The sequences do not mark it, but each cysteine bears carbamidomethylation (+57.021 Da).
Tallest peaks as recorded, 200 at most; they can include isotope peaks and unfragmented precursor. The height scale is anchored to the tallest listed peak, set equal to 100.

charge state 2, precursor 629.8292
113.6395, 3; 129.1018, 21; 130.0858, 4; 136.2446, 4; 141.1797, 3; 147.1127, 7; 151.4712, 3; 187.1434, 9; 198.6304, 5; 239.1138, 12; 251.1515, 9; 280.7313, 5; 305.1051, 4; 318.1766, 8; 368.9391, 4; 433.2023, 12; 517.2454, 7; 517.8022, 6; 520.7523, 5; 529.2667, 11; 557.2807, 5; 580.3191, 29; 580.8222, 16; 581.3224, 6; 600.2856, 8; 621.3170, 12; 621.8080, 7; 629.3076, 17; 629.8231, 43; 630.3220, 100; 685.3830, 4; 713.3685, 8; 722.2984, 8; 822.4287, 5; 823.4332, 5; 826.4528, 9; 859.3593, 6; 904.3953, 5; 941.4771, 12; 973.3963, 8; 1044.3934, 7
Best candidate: KGNHYILN(+0.98)GNK
Confidence: 0.99
Calculated mass: 1257.6466 Da; Cleavages seen: 6 of 10
Peak assignments: {"147.1127": "y1", "318.1766": "y3", "433.2023": "y4", "822.4287": "y7", "600.2856": "b5", "713.3685": "b6", "826.4528": "b7", "941.4771": "b8", "129.1018": "y1-H2O", "130.0858": "y1-NH3", "621.3170": "precursor-NH3++", "629.8231": "precursor++", "823.4332": "y7 isotope"}

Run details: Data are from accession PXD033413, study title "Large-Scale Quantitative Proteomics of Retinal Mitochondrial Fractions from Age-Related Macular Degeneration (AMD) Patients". Derived from Homo sapiens. The sample: material: retinal pigment epithelium, organelle-enriched fraction; clinical group: early AMD (Minnesota Grading System stage 2). The digestion used trypsin. Spectrometer: Orbitrap Fusion Lumos.